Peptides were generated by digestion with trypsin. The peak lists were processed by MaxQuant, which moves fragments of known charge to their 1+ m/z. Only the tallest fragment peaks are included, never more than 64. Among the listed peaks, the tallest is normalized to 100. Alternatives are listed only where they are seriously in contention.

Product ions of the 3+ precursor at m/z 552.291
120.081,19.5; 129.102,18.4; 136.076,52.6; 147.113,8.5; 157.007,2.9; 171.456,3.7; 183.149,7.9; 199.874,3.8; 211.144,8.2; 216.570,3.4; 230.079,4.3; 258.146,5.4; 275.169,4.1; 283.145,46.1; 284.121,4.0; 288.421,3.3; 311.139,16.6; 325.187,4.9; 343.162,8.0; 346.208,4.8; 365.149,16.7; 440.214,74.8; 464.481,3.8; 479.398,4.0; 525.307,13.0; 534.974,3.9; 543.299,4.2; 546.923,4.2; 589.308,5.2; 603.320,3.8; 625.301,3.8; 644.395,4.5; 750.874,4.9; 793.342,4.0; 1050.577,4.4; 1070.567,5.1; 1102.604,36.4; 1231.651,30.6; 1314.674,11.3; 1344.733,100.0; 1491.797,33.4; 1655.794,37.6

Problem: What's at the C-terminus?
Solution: Lysine, written K.

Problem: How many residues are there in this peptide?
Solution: Peptide length = 14 residues.

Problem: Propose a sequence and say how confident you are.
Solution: YFLEGFRLPGEAQK
Match probability: 99%

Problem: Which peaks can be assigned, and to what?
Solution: 1344.733 is y12, 136.076 is Y immonium, 283.145 is a2, 1102.604 is y10, 1491.797 is y13, 1231.651 is y11, 120.081 is F immonium, 129.102 is y1-H2O, 311.139 is b2, 147.113 is y1, 211.144 is internal LP, 183.149 is internal LP-CO, 258.146 is y2-NH3, 346.208 is y3, 543.299 is y10-NH3^2+, 275.169 is y2